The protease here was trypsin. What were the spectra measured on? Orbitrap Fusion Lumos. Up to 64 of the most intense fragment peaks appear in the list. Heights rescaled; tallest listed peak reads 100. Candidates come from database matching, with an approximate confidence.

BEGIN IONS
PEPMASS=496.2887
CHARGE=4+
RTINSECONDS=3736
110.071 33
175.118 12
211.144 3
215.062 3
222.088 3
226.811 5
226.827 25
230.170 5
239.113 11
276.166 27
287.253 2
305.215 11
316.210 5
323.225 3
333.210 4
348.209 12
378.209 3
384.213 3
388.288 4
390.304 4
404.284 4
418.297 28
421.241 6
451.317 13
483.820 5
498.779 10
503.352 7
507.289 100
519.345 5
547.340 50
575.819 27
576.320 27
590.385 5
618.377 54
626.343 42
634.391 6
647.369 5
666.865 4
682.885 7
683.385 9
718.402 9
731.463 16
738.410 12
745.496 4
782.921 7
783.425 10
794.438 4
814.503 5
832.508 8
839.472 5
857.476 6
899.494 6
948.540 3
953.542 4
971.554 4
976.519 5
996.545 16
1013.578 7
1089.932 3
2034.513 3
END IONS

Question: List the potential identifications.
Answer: (tmtpro)-LEAITHPLIREETR
Match confidence: very high

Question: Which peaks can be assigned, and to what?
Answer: 175.118 -> y(1), 276.166 -> y(2), 1013.578 -> y(8), 507.289 -> y(8)++, 575.819 -> y(9)++, 384.213 -> y(9)+++, 626.343 -> y(10)++, 682.885 -> y(11)++, 718.402 -> y(12)++, 782.921 -> y(13)++, 418.297 -> b(1), 547.340 -> b(2), 618.377 -> b(3), 731.463 -> b(4), 832.508 -> b(5), 899.494 -> y(7)-NH3, 996.545 -> y(8)-NH3, 498.779 -> y(8)-NH3++, 814.503 -> b(5)-H2O, 390.304 -> a(1), 519.345 -> a(2), 590.385 -> a(3), 211.144 -> PL internal, 239.113 -> TH internal, 738.410 -> PLIREE internal, 110.071 -> imm H, 305.215 -> cleaved tag, 576.320 -> y(9)++ iso1, 683.385 -> y(11)++ iso1, 783.425 -> y(13)++ iso1